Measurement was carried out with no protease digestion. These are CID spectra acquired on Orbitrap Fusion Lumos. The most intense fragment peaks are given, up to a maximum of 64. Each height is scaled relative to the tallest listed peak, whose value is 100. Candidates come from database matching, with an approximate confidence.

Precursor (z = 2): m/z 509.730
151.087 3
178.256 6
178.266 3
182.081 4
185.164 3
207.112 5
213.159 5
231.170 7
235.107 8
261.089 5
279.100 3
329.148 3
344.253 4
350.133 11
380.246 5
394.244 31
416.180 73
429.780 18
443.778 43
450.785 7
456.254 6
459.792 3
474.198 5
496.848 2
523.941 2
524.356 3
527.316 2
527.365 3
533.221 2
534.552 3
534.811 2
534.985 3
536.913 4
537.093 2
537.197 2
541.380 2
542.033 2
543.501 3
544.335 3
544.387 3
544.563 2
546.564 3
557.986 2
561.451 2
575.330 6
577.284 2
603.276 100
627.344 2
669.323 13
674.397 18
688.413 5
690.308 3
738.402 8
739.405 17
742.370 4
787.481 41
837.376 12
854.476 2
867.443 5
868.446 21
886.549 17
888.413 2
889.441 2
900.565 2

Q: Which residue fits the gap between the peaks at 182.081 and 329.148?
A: The gap amounts to 147.067; the matching residue is phenylalanine (F) at residue mass 147.068.

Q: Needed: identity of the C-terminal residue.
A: That is tyrosine (Y).

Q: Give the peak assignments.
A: 182.08 y1 +Y; 329.15 y2 +F; 416.18 y3 +S; 669.32 y6 +PGV; 235.11 b2 +YA; 350.13 b3 +D; 603.28 b6 +PGV; 690.31 b7 +S; 837.38 b8 +F; 207.11 a2

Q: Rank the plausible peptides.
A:
1) YADPGVSFY: confident, 99%

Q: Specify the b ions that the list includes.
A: b2, b3, b6, b7 and b8.

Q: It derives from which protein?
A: Maturin (MTURN, Q8N3F0), residues 34 to 42.

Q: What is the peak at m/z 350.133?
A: m/z 350.133, ion b3, the first 3 residues (YAD), charge 1+.